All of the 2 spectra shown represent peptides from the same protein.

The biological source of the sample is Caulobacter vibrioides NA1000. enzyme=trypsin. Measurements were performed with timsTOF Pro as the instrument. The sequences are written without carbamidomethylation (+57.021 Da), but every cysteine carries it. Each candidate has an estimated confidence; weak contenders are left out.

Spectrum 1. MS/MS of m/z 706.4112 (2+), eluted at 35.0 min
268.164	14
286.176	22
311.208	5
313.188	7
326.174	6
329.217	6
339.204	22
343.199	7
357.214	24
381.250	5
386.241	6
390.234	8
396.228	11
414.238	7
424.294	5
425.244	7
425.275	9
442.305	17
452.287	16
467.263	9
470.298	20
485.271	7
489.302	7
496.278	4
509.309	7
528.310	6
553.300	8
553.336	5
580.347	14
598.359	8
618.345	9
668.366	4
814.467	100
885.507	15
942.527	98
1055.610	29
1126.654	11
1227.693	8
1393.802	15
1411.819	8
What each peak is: 390.234 y4 | 489.302 y5 | 618.345 y6 | 814.467 y8 | 885.507 y9 | 942.527 y10 | 1055.610 y11 | 528.310 y11^2+ | 1126.654 y12 | 1227.693 y13 | 286.176 b3 | 357.214 b4 | 470.298 b5 | 598.359 b7 | 268.164 b3-H2O | 339.204 b4-H2O | 452.287 b5-H2O | 509.309 b6-H2O | 580.347 b7-H2O | 329.217 a4 | 442.305 a5 | 1411.819 prec | 313.188 internal ALGA | 343.199 internal TALG | 496.278 internal PVEVA
Putative peptide: LATALGAPVEVATAK 99%

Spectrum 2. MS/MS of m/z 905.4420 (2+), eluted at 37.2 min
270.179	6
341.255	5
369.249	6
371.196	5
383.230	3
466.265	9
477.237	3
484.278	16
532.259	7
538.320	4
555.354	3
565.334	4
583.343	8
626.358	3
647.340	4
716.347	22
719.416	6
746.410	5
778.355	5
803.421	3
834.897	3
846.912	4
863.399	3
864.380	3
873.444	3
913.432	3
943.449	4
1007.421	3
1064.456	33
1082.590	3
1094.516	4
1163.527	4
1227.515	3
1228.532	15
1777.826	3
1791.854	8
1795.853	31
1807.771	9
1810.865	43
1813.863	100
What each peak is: 532.259 y4 | 716.347 y6 | 863.399 y7 | 1007.421 y9 | 1064.456 y10 | 1227.515 y11 | 270.179 b3 | 369.249 b4 | 484.278 b5 | 583.343 b6 | 746.410 b7 | 803.421 b8 | 1094.516 b11 | 1163.527 y11-CH4SO | 466.265 b5-H2O | 565.334 b6-H2O | 341.255 a4 | 477.237 internal VDVY
Putative peptide: VGLVDVYGGSM(+15.99)PSGWNR 90%

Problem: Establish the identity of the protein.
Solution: M14 peptidase-family protein (CCNA_01036, A0A0H3C6B8).

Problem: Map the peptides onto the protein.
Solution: VGLVDVYGGSMPSGWNR (691-707), LATALGAPVEVATAK (805-819).

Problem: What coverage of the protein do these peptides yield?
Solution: The protein has 949 residues and they cover 32 of them (3%).